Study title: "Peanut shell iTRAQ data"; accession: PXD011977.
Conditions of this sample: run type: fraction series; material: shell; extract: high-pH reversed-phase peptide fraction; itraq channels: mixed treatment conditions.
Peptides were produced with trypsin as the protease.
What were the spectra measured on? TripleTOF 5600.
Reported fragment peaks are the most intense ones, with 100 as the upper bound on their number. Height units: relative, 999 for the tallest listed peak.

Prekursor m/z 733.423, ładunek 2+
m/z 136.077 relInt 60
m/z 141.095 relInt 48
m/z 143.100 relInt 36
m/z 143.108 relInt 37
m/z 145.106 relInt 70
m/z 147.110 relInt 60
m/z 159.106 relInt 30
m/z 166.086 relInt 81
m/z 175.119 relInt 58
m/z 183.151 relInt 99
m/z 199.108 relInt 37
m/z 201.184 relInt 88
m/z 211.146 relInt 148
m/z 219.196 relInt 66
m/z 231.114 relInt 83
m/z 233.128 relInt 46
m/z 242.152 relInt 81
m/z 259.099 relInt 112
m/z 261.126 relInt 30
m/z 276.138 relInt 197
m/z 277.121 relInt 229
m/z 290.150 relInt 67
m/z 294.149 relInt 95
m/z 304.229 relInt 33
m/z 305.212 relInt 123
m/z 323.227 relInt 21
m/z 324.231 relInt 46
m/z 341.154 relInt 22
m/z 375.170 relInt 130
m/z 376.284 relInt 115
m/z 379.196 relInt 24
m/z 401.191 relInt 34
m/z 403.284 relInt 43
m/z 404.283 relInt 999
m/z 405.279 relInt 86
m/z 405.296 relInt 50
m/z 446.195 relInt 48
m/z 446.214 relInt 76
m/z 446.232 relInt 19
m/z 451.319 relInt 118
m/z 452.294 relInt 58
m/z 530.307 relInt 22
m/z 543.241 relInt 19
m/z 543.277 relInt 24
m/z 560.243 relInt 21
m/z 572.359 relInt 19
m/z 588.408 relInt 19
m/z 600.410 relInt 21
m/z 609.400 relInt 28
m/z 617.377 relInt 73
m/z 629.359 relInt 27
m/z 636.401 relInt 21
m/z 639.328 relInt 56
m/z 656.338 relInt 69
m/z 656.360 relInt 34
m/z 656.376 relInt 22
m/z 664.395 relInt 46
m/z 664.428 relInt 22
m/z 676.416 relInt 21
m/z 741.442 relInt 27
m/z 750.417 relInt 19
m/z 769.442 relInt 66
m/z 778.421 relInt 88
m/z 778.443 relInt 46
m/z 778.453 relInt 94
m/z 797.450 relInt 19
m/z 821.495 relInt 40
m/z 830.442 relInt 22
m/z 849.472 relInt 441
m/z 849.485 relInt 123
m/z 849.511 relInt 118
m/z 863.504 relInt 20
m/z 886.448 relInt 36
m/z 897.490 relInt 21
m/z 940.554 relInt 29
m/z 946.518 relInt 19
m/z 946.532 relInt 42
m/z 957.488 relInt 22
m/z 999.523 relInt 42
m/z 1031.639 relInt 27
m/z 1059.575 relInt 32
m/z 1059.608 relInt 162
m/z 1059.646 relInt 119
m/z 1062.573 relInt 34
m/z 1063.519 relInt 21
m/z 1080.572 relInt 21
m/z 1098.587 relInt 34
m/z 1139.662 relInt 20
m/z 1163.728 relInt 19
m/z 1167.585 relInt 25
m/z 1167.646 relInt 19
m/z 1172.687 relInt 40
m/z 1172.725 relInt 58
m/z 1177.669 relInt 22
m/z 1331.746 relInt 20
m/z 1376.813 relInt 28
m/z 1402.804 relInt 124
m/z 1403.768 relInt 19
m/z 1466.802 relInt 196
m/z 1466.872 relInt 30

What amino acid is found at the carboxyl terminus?
Phenylalanine, symbol F.

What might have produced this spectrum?
[iTRAQ8plex]-VPYNAPLIQF
Estimated probability: 0.99

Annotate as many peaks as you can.
166.086 y1
294.149 y2
617.377 y5
1062.573 y9
404.283 b1
664.395 b3
778.443 b4
849.472 b5
946.532 b6
1059.608 b7
1172.687 b8
277.121 y2-NH3
376.284 a1
636.401 a3
324.231 internal-PLI
375.170 internal-PYN
656.338 internal-PYNAPL
136.077 immonium Y
305.212 cleaved tag

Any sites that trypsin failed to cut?
Zero.